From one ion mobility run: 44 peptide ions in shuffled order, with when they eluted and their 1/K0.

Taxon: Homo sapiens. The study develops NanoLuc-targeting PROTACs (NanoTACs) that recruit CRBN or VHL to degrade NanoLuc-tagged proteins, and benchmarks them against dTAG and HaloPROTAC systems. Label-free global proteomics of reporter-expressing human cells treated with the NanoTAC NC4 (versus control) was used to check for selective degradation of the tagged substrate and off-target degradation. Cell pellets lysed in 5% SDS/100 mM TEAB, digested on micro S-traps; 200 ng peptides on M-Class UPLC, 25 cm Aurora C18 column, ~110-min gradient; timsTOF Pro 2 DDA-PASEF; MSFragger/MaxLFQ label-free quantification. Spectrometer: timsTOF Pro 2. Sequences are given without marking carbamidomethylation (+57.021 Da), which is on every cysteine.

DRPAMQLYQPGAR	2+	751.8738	53.3	0.962
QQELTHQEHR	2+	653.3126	11.1	0.920
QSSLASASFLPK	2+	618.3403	70.7	0.904
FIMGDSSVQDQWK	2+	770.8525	77.9	0.991
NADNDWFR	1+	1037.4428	57.7	1.401
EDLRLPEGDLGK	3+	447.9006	63.1	0.728
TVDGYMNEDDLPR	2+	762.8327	67.7	0.993
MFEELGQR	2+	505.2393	55.8	0.820
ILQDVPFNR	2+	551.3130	65.3	0.861
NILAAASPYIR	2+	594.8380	80.2	0.897
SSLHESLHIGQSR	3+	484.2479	39.0	0.750
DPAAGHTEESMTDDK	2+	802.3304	34.9	1.020
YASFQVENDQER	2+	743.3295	50.6	0.963
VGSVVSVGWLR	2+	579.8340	84.5	0.860
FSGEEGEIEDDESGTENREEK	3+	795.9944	48.1	0.886
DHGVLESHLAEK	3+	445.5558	39.2	0.740
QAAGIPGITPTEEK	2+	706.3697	60.1	0.975
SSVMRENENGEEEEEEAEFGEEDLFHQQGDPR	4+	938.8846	81.4	1.001
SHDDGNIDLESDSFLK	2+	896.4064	76.0	1.076
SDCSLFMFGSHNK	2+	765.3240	68.9	1.031
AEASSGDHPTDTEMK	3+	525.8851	13.2	0.813
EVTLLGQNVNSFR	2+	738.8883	82.0	0.991
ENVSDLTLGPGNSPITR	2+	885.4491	77.7	1.046
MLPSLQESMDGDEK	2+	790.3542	70.6	1.005
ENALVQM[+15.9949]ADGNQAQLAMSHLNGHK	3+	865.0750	68.0	0.964
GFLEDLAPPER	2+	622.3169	85.6	0.906
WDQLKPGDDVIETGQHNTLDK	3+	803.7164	67.6	1.009
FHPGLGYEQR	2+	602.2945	44.0	0.885
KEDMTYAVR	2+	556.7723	36.3	0.851
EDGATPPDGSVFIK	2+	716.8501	66.7	0.960
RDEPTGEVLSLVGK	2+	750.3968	73.1	0.981
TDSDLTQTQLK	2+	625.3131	44.7	0.892
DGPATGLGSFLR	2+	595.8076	86.6	0.879
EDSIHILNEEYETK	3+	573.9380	66.0	0.774
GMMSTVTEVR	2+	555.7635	55.5	0.850
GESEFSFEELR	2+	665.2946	80.4	0.934
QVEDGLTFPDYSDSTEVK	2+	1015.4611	85.5	1.119
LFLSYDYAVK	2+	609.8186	84.8	0.914
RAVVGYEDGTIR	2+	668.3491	44.6	0.931
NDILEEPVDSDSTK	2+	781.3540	60.5	0.977
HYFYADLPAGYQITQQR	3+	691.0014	82.9	0.935
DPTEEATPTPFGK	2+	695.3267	59.8	0.924
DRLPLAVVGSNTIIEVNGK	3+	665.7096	90.8	0.834
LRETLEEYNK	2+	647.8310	40.5	0.926